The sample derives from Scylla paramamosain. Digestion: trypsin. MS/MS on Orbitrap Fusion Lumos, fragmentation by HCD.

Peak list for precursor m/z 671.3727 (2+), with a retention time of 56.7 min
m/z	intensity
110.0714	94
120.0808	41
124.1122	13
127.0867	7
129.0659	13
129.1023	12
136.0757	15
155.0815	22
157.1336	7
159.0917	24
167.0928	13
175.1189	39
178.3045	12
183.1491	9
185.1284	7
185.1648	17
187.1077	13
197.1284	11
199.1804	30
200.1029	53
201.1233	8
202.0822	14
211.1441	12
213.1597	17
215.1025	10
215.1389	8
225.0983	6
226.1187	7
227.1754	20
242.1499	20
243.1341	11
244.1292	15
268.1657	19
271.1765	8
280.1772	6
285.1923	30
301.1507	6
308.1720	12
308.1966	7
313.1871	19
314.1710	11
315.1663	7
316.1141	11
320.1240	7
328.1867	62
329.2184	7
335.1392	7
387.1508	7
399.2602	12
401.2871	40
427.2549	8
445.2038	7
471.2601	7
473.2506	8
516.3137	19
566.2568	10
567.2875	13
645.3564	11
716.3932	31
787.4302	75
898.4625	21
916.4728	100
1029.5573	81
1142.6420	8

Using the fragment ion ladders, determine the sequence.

The neutral mass calculated from the precursor m/z 671.3727 and charge 2+ is 1340.731 Da.

y ions, from the C-terminus, starting at water plus a proton (19.018):
y1 175.1189: +156.1011 = R
y3 401.2871: +226.1682 = a mass that would fit L/I + L/I
y4 516.3137: +115.0266 = D
y5 645.3564: +129.0427 = E
y6 716.3932: +71.0368 = A
y7 787.4302: +71.0370 = A
y8 916.4728: +129.0426 = E
y9 1029.5573: +113.0845 = L/I
y10 1142.6420: +113.0847 = L/I
MH+ - last y ion: 199.10 = a gap, perhaps A + Q

b ions: N-terminus first, starting mass one proton (1.007):
b? 129.0659: +128.0586 = a gap, perhaps Q, or A + G
b? 200.1029: +71.0370 = A
b? 313.1871: +113.0842 = L/I

Partial sequence: [128.0586 Da]ALLEAAED[226.1682 Da]R. L = Leu or Ile.

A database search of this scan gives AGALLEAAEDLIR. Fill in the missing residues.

- AG: calculated 128.059, observed 128.0586
- LI: calculated 226.168, observed 226.1682
The whole peptide comes to 1340.730 Da, against 1340.731 measured.

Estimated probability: 0.99
Peaks accounted for:
b2 129.0659
AL-28 internal 157.1336
y1 175.1189
AL internal 185.1284
LL-28 internal 199.1804
b3 200.1029
LE-28 internal 215.1389
LL internal 227.1754
GAL internal 242.1499
LE internal 243.1341
y2-17 271.1765
a4 285.1923
b4 313.1871
LEA internal 314.1710
AED internal 316.1141
AAED internal 387.1508
y3 401.2871
ALLE internal 427.2549
y4 516.3137
y5 645.3564
y6 716.3932
y7 787.4302
y8-18 898.4625
y8 916.4728
y9 1029.5573
y10 1142.6420